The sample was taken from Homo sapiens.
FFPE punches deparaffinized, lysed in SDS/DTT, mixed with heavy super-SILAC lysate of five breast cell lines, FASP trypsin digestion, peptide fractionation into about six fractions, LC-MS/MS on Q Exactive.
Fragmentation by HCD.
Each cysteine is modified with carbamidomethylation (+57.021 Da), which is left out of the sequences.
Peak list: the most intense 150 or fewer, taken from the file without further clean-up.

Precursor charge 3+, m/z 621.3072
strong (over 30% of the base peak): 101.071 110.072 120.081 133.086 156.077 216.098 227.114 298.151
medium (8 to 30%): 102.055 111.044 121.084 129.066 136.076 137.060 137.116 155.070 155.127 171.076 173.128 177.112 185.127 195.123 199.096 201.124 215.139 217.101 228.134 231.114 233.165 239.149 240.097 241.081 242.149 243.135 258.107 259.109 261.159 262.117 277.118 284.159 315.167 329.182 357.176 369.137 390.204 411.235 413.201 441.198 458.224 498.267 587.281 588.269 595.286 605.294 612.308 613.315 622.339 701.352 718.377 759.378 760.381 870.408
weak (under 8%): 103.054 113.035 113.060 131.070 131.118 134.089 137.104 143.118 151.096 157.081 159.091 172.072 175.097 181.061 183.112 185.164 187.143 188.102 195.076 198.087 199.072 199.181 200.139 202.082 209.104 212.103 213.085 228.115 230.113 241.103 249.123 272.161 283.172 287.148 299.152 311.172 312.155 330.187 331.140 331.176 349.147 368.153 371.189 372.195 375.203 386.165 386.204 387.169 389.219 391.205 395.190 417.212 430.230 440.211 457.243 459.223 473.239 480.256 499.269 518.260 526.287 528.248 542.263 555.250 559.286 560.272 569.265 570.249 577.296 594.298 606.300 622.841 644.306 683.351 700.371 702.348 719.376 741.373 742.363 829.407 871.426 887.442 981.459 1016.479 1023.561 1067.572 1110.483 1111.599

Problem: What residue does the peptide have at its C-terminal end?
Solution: That is histidine (H).

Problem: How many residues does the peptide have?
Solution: 16 residues.

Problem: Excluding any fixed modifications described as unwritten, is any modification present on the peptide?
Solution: No.

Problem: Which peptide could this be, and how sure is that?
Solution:
1. TNLEFLQEQFNSIAAH (high, 99%)

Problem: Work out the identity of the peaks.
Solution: y1 +H (156.077) | y2 +A (227.114) | y3 +A (298.151) | y4 +I (411.235) | y5 +S (498.267) | y6 +N (612.308) | y7 +F (759.378) | y8 +Q (887.442) | y9 +E (1016.479) | b2 +TN (216.098) | b3 +L (329.182) | b4 +E (458.224) | b5 +F (605.294) | b6 +L (718.377) | y2-H2O (209.104) | y5-H2O (480.256) | y6-H2O (594.298) | y6-NH3 (595.286) | y7-H2O (741.373) | y7-H2O++ (371.189) | y8-NH3 (870.408) | b2-H2O (198.087) | b2-NH3 (199.072) | b3-H2O (311.172) | b3-NH3 (312.155) | b4-H2O (440.211) | b4-NH3 (441.198) | b5-H2O (587.281) | b5-NH3 (588.269) | b6-H2O (700.371) | b6-NH3 (701.352) | b7-NH3 (829.407) | a2 (188.102) | a4 (430.230) | a5 (577.296) | int SI-CO (173.128) | int SI-H2O (183.112) | int IA (185.127) | int NL-CO (200.139) | int SI (201.124) | int NS (202.082) | int LE-CO (215.139) | int NL (228.134) | int QE-CO (230.113) | int FL-CO (233.165) | int QE-H2O (240.097) | int LQ (242.149) | int LE (243.135) | int EF-CO (249.123) | int QE (258.107) | int EF-H2O (259.109) | int FL (261.159) | int FN (262.117) | int SIA (272.161) | int EF (277.118) | int NSI (315.167) | int NLE (357.176) | int LEF-H2O (372.195) | int QEQ (386.165) | int NSIA (386.204) | int FLQ (389.219) | int LEF (390.204) | int EFLQ (518.260) | immonium Q (101.071) | immonium E (102.055) | immonium H (110.072) | immonium F (120.081) | immonium F isotope (121.084) | y1 isotope (157.081) | b2 isotope (217.101) | y2 isotope (228.115) | int QE-H2O isotope (241.103) | y3 isotope (299.152) | b3 isotope (330.187) | int LEF isotope (391.205) | b4 isotope (459.223) | y5 isotope (499.269) | b5 isotope (606.300) | y6 isotope (613.315) | b6 isotope (719.376) | y7 isotope (760.381)

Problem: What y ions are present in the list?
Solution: y1, y2, y3, y4, y5, y6, y7, y8 and y9.

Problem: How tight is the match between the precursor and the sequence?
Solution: The m/z calculates to 621.3075, so the error is -0.5 ppm.

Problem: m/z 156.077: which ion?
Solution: You are looking at y1 at m/z 156.077, which corresponds to the last residue (H), charge 1+.

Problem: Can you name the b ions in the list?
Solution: b2, b3, b4, b5 and b6.